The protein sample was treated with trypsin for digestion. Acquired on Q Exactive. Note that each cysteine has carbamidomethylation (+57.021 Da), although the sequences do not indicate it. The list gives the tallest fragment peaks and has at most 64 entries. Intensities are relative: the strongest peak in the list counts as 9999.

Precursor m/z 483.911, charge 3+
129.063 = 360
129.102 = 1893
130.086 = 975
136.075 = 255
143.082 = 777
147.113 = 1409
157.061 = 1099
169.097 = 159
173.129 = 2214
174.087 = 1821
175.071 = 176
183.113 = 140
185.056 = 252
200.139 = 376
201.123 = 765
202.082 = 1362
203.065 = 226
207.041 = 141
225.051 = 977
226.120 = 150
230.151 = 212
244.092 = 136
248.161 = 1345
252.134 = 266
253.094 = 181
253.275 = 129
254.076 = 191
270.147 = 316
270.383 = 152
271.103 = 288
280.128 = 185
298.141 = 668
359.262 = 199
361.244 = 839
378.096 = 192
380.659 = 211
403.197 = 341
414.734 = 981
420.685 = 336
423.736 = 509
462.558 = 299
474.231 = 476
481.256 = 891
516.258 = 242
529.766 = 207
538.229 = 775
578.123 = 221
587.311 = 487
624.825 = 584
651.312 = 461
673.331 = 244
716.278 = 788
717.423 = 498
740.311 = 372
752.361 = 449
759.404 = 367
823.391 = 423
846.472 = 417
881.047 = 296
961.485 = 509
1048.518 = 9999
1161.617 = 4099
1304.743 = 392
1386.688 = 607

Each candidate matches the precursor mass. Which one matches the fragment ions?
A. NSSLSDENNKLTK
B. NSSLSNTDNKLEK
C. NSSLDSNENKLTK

A
Matched b and y ions per candidate: 12 for A, 7 for B and 9 for C.

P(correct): 0.99
Peaks accounted for:
| m/z | ion |
|---|---|
| 1048.518 | y9 |
| 1161.617 | y10 |
| 173.129 | internal SL-CO |
| 129.102 | y1-H2O |
| 174.087 | a2 |
| 147.113 | y1 |
| 202.082 | b2 |
| 248.161 | y2 |
| 157.061 | internal SS-H2O |
| 414.734 | y7-H2O++ |
| 130.086 | y1-NH3 |
| 481.256 | y8++ |
| 361.244 | y3 |
| 716.278 | b7-NH3 |
| 201.123 | internal SL |
| 624.825 | y11++ |
| 423.736 | y7++ |
| 961.485 | y8 |
| 717.423 | y6 |
| 846.472 | y7 |
| 271.103 | b3-H2O |
| 185.056 | b2-NH3 |
| 516.258 | y9-NH3++ |
| 203.065 | internal SD |
| 230.151 | y2-H2O |
| 175.071 | internal SS |
| 183.113 | internal SL-H2O |
| 244.092 | internal EN |